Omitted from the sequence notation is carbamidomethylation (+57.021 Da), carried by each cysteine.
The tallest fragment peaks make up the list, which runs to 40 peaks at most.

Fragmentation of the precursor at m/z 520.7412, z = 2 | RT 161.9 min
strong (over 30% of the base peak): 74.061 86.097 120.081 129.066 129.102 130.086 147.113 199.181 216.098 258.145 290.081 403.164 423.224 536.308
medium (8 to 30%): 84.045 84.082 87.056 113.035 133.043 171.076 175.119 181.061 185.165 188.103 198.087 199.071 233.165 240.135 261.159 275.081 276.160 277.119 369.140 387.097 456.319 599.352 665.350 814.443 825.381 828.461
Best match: TNCELFEK
P(correct): 0.99
Also possible: none
Elemental formula: C44H69N11O16S; Protein: Albumin (ALB, P49064); Location: 414-421; Organism: Felis catus; Order not shown by the fragments: T1-N2, F6-E7
Identified fragments: 147.113 y1; 423.224 y3; 536.308 y4; 665.350 y5; 825.381 y6; 216.098 b2; 129.102 y1-H2O; 130.086 y1-NH3; 258.145 y2-H2O; 198.087 b2-H2O; 199.071 b2-NH3; 74.061 a1; 188.103 a2; 233.165 LF-CO internal; 261.159 LF internal; 275.081 NC internal; 277.119 FE internal; 290.081 CE internal; 403.164 CEL internal; 84.045 immonium E-H2O; 84.082 immonium K-NH3; 86.097 immonium L/I; 87.056 immonium N; 120.081 immonium F; 133.043 immonium C(cam)

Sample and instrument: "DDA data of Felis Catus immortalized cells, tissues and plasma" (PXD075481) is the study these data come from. The biological material was derived from Felis catus. Conditions of this sample: material: brain tissue; health: healthy. Digestion protease: trypsin. For these measurements the instrument was Q Exactive HF and fragmentation was done by HCD.